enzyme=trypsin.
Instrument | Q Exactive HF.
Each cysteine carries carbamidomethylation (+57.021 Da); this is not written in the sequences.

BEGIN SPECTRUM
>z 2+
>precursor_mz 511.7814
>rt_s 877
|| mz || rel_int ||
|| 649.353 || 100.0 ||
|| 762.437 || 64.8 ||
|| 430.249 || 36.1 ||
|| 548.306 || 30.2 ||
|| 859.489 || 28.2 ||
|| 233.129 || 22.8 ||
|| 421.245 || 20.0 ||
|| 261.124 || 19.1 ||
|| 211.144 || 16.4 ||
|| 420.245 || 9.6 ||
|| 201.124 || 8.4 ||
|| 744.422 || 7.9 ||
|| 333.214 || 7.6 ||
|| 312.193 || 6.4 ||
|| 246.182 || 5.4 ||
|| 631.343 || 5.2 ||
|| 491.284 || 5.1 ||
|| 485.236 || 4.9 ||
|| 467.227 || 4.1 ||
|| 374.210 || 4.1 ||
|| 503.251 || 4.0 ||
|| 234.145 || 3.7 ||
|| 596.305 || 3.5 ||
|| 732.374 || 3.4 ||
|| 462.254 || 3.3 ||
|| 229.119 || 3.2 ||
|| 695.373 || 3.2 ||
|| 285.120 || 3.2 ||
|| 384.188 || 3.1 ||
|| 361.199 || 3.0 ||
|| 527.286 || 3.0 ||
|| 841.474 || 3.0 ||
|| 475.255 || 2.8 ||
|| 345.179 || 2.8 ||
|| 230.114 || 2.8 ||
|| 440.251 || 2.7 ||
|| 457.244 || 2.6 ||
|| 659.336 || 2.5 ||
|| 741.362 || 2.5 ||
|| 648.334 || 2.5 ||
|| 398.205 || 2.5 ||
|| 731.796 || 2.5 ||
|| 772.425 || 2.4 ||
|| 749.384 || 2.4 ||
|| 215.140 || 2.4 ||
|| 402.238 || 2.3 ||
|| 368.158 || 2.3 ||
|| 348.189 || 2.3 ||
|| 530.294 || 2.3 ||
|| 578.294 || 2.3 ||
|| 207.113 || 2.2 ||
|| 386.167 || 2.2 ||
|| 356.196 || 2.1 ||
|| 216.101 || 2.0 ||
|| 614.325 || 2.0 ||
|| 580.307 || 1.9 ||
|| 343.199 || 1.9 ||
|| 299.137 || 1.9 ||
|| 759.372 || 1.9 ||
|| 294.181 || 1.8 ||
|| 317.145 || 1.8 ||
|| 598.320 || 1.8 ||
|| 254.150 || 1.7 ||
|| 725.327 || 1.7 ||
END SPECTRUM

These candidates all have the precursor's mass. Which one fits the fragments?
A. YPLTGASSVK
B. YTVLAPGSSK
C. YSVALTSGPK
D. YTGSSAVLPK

Answer: A, YPLTGASSVK.

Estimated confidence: confident, 99%
Assignments: PL internal = 211.144, LT internal = 215.140, TGA internal = 230.114, a2 = 233.129, y2 = 246.182, b2 = 261.124, PLT-H2O internal = 294.181, PLT internal = 312.193, TGAS internal = 317.145, y3 = 333.214, LTGA internal = 343.199, ASSV internal = 345.179, b3-H2O = 356.196, b3 = 374.210, y4-H2O = 402.238, y4 = 420.245, y9-H2O 2+ = 421.245, y9 2+ = 430.249, PLTGA internal = 440.251, b4-H2O = 457.244, b4 = 475.255, y5 = 491.284, PLTGAS internal = 527.286, y6-H2O = 530.294, y6 = 548.306, y7-H2O = 631.343, y7 = 649.353, y8-H2O = 744.422, b8-H2O = 759.372, y8 = 762.437, y9-H2O = 841.474, y9 = 859.489